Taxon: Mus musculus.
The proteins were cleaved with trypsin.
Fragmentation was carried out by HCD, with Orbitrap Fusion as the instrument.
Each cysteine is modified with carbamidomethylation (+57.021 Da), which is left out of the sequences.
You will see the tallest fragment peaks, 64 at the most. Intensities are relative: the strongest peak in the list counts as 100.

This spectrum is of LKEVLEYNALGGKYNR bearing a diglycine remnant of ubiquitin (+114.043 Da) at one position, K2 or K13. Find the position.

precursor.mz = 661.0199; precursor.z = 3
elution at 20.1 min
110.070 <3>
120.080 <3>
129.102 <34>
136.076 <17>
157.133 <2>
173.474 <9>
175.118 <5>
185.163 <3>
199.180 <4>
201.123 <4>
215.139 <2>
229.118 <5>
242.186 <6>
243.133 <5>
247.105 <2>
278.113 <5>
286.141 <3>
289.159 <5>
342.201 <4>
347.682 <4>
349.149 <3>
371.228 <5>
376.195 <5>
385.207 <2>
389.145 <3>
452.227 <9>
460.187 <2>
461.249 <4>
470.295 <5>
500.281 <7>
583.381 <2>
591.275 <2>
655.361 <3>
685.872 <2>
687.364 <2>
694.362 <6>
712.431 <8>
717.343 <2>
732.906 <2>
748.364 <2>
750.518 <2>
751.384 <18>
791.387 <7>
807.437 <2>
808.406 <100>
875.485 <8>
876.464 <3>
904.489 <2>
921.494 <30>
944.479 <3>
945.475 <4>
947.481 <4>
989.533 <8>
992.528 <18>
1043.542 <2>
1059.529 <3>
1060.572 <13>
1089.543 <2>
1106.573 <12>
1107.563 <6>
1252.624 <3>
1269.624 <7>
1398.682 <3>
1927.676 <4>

The modification lies on K13, hence LKEVLEYNALGGK[GG]YNR. Checked against y5 at 751.384, y6 at 808.406 and y7 at 921.494: K13 fits, no fit for K2.

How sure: confident, 98%
Identified fragments: Imm-Y = 136.076, y1 = 175.118, int(EV-CO) = 201.123, int(LE-CO) = 215.139, int(EV) = 229.118, b2 = 242.186, int(LE) = 243.133, int(YN) = 278.113, y2 = 289.159, int(EVL) = 342.201, y4 2+ = 347.682, int(YNA) = 349.149, b3 = 371.228, y5 2+ = 376.195, y3 = 452.227, y7 2+ = 461.249, b4 = 470.295, b5 = 583.381, y4 = 694.362, b6 = 712.431, y5 = 751.384, y6-NH3 = 791.387, y6 = 808.406, b7 = 875.485, y7 = 921.494, b8 = 989.533, y8 = 992.528, b9-NH3 = 1043.542, b9 = 1060.572, y9-NH3 = 1089.543, y9 = 1106.573, y10-NH3 = 1252.624, y10 = 1269.624, y11 = 1398.682